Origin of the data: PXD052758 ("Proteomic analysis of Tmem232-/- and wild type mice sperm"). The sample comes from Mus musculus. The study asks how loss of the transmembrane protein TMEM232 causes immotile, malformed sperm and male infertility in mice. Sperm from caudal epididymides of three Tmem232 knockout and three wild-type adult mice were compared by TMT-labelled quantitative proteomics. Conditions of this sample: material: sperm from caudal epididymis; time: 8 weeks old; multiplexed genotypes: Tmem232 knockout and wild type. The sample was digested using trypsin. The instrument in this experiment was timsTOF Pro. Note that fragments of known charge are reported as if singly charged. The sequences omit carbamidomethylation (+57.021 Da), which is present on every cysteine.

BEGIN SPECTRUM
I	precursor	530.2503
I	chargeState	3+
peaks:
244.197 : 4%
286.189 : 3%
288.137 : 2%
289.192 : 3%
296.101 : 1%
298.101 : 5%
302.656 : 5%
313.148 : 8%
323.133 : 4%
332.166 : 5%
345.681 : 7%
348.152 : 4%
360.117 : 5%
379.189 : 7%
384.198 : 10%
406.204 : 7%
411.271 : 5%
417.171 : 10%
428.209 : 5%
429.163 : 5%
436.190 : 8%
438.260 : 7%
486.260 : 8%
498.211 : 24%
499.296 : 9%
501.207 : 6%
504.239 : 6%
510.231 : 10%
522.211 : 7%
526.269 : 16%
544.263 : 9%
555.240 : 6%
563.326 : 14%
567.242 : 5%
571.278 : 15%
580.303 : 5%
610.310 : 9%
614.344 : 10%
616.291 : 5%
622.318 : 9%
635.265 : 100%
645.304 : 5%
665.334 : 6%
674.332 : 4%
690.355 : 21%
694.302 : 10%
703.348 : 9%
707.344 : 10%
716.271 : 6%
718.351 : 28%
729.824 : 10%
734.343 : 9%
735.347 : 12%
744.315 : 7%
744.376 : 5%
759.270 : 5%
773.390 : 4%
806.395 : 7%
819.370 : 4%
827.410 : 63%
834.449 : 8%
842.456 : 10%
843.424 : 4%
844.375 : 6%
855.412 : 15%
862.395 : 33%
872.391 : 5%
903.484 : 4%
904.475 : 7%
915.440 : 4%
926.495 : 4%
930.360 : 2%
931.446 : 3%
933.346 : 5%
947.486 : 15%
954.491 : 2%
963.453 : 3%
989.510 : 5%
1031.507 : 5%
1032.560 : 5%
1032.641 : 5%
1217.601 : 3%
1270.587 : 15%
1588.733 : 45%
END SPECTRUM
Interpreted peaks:
428.209: b7^2
498.211: y3
567.242: y8^2
571.278: b5
635.265: y4
645.304: y9^2
690.355: a6
694.302: y10-NH3^2
718.351: b6
734.343: y5
827.410: a7
855.412: b7
954.491: b8
1588.733: parent
Match: ALDRDFHVHCYR - 99%
Chemical formula: C69H101N23O19S | Matched intensity: 42% | Cleavages seen: 7 of 11 | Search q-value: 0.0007 | Protein: Lipoma-preferred partner homolog (Lpp, Q8BFW7) | Precursor neutral mass: 1587.729 Da | Residues whose order the peaks leave open: A1-D3, C10-R12